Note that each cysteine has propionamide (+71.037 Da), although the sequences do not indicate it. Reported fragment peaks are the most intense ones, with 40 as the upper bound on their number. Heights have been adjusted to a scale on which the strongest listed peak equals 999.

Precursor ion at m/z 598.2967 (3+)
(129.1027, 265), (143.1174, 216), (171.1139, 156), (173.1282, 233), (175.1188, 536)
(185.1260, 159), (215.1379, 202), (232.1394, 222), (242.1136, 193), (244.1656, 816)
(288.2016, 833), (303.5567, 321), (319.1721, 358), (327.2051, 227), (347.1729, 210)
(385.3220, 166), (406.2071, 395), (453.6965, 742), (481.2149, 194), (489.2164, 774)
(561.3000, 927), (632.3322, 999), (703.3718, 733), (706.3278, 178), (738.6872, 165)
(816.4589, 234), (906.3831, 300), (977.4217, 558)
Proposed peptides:
1. M(ox)AKEETAEALAAGTDIR (firm)
PTMs: oxidation on M1; Elemental formula: C73H125N21O29S; Matched intensity: 62%; Cleavages seen: 8 of 16; Protein match: UDP-glucose ceramide glucosyltransferase-like 1 (UGGT1, A0AAA9TE87); Location: 833-849; Taxon: Bos taurus; Neutral mass: 1791.868 Da; Order not fixed by the main ion series: M1-K3, E4-E8, G13-D15
Identified fragments: [(175.1188, "y1 +R"), (288.2016, "y2 +I"), (561.3000, "y5 +GTD"), (632.3322, "y6 +A"), (703.3718, "y7 +A"), (816.4589, "y8 +L"), (347.1729, "b3 +M(ox)AK"), (906.3831, "b8"), (453.6965, "b8²⁺"), (977.4217, "b9 +A"), (489.2164, "b9²⁺"), (185.1260, "int(AL)")]

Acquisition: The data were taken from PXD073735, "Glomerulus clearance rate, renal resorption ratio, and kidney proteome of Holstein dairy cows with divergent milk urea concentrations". Origin (species): Bos taurus. Experimental condition: strain: German Holstein; material: kidney cortex and medulla; medium: total mixed ration, 15% crude protein. Proteolysis: trypsin. The instrument used was Q Exactive HF.